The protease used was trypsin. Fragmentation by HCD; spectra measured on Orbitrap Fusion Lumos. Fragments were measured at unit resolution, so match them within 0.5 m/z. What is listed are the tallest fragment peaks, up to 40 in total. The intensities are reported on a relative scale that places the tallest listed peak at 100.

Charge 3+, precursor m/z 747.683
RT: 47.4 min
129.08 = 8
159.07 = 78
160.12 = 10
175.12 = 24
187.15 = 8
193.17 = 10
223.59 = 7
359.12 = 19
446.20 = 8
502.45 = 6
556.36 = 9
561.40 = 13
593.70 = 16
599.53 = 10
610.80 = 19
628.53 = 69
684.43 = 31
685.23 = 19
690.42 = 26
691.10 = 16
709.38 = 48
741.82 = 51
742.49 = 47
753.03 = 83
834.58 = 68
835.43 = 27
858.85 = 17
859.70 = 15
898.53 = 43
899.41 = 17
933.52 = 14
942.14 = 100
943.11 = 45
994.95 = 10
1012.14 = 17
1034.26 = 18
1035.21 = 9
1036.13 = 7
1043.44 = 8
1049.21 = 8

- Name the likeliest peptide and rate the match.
  1. DGWSQYHFVASSSTIERDR (confidence 0.99)

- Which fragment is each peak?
  159.07 = imm W, 175.12 = y1, 359.12 = b3, 446.20 = y3 or b4, 561.40 = y10++, 599.53 = y15+++, 610.80 = y11++, 628.53 = y16+++, 684.43 = y12++, 690.42 = y17+++, 709.38 = y18+++ or a6, 741.82 = parent-H2O+++, 753.03 = y13++, 834.58 = y14++, 898.53 = y15++ or b16++, 942.14 = y16++, 1034.26 = b18++

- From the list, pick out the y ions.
  y1, y10, y11, y12, y13, y14, y15, y16 and y17.

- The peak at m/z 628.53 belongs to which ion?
  The ion y16+++ accounts for m/z 628.53: the last 16 residues (SQYHFVASSSTIERDR), charge 3+.